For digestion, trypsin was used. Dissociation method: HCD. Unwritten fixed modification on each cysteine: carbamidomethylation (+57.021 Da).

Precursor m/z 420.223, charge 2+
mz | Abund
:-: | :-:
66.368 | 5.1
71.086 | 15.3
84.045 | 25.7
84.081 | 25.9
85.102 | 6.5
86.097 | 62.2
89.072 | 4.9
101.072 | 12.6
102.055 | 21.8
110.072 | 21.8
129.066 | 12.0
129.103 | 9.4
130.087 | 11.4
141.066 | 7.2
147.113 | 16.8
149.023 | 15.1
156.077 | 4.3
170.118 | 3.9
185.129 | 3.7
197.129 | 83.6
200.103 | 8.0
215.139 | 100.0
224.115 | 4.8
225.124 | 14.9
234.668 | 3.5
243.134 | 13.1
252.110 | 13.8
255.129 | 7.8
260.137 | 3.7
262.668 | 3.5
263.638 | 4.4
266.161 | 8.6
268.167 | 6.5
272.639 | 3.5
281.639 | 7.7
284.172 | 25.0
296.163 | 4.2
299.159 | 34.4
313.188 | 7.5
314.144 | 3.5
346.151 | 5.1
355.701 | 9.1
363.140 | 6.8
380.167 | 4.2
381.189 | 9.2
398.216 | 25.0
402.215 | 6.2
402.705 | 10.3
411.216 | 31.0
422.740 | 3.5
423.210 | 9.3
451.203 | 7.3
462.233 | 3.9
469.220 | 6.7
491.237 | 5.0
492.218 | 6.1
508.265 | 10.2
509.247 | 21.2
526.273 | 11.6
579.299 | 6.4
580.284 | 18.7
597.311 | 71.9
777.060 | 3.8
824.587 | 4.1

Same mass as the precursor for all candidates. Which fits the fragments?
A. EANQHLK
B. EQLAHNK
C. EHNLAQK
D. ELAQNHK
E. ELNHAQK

Option D: ELAQNHK. Totals of matched b and y ions: 2 for A, 4 for B, 2 for C, 9 for D and 5 for E.

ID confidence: 99%
Ions assigned: imm(E-H2O) = 84.045, imm(K-NH3) = 84.081, imm(L/I) = 86.097, imm(Q) = 101.072, a1+ = 102.055, imm(H) = 110.072, y1-H2O+ = 129.103, y1-NH3+ = 130.087, y1+ = 147.113, int. LA = 185.129, int. AQ = 200.103, a2+ = 215.139, int. NH-CO = 224.115, b2-H2O+ = 225.124, b2+ = 243.134, int. NH = 252.110, y4-NH3++ = 255.129, y4++ = 263.638, y2-H2O+ = 266.161, y2+ = 284.172, b3-H2O+ = 296.163, y5++ = 299.159, int. LAQ = 313.188, int. AQN = 314.144, y6++ = 355.701, int. QNH = 380.167, y3-NH3+ = 381.189, y3+ = 398.216, precursor-H2O++ = 411.216, int. AQNH = 451.203, y4-H2O+ = 508.265, y4-NH3+ = 509.247, y4+ = 526.273, y5-NH3+ = 580.284, y5+ = 597.311